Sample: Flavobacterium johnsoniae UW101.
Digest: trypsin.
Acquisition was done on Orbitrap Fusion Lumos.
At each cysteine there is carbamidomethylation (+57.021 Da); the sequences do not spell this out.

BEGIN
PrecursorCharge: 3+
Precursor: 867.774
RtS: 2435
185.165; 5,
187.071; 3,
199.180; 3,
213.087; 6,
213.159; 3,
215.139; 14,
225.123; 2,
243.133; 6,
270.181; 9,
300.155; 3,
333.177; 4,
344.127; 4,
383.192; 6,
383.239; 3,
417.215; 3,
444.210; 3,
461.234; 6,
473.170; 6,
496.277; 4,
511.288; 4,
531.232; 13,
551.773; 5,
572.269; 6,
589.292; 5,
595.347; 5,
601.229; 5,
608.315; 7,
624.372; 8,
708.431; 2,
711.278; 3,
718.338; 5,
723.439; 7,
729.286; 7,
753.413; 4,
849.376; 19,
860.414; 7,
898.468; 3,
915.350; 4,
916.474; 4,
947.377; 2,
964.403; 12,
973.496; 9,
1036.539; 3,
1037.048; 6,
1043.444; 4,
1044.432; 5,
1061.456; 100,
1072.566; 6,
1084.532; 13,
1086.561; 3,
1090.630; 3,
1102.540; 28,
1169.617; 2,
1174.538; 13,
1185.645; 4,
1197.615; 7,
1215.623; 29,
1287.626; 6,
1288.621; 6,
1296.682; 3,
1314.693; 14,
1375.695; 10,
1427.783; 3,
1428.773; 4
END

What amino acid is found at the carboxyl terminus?
K (lysine).

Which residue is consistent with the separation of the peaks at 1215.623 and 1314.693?
gap=99.070; residue=valine (V); residue mass=99.068

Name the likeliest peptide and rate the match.
EIGYEKPVGELVLLPDMEQQGEK (prob. 99%)

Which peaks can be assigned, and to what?
y9 = 1061.456 | b11 = 1215.623 | b10 = 1102.540 | y7 = 849.376 | b12 = 1314.693 | a2 = 215.139 | y10 = 1174.538 | y9^2 = 531.232 | b10-18 = 1084.532 | y8 = 964.403 | b9 = 973.496 | b11^2 = 608.315 | internal PDMEQQ = 729.286 | b11-18 = 1197.615 | internal PD = 213.087 | y11 M+1 = 1288.621 | y4 = 461.234 | internal PVGE = 383.192 | y11 = 1287.626 | b2 = 243.133 | internal PDME = 473.170 | y5-17 = 572.269 | y6 = 718.338 | internal PDMEQ = 601.229 | internal PVGELV = 595.347 | b10^2 = 551.773 | y9-17 = 1044.432 | y5 = 589.292 | internal LV-28 = 185.165 | internal PVGEL = 496.277 | y3 = 333.177 | y9-18 = 1043.444 | b8 = 916.474 | internal PDM = 344.127 | b13 = 1427.783 | b12-18 = 1296.682 | internal LV = 213.159 | b3 = 300.155 | internal GE = 187.071 | y4-17 = 444.210 | b8-18 = 898.468 | y8-17 = 947.377 | b2-18 = 225.123

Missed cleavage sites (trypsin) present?
No.

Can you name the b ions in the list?
b2, b3, b8, b9, b10, b11, b12 and b13.